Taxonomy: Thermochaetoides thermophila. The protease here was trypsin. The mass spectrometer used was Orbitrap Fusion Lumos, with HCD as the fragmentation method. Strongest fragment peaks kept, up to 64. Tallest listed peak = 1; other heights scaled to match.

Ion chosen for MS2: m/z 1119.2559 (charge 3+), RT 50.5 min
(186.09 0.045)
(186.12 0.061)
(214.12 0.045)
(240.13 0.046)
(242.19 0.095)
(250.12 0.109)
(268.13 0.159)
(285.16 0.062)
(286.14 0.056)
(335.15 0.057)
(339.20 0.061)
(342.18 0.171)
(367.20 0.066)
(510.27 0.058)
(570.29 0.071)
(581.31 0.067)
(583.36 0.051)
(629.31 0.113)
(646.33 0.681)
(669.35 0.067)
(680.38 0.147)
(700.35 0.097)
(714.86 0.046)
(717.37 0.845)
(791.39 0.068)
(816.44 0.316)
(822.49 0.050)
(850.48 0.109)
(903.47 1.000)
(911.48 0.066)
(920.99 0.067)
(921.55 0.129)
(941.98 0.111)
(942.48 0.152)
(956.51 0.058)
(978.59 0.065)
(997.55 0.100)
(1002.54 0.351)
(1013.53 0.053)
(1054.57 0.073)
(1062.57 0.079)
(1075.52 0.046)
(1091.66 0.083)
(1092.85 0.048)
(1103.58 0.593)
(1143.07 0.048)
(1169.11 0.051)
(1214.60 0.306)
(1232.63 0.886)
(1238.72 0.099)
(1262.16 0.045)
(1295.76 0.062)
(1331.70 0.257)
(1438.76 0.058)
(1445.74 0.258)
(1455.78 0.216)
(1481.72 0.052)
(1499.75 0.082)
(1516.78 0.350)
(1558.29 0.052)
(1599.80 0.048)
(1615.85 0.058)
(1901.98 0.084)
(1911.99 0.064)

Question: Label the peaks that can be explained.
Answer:
y2+ +C(cam)R 335.15
y5+ +PTI 646.33
y6+ +A 717.37
y7+ +V 816.44
y8+ +S 903.47
y9+ +V 1002.54
y10+ +T 1103.58
y11+ +E 1232.63
y12+ +V 1331.70
y13+ +N 1445.74
y14+ +A 1516.78
y15+ +V 1615.85
b2+ +LK 242.19
b5+ +PPF 583.36
b8+ +PAA 822.49
b9+ +V 921.55
b11+ +GL 1091.66
b12+ +F 1238.72
b13+ +G 1295.76
b14+ +C(cam) 1455.78
b21++ 1062.57
y5-NH3+ 629.31
y6-NH3+ 700.35
y13-NH3++ 714.86
y14-NH3+ 1499.75
y18-H2O++ 941.98
y18-NH3++ 942.48
b14-NH3+ 1438.76
b25-NH3++ 1262.16
int(AN) 186.09
int(NV-CO) 186.12
int(NV) 214.12
int(PAA) 240.13
int(PST-H2O) 268.13
int(VAN) 285.16
int(PST) 286.14
int(PAAV) 339.20
int(PPF) 342.18
int(PPFPA) 510.27
int(PSTVAN) 570.29
int(PPFPAA) 581.31

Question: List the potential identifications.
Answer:
1. LKPPFPAAVGLFGC(cam)PSTVANVETVSVAPTIC(cam)R, almost certain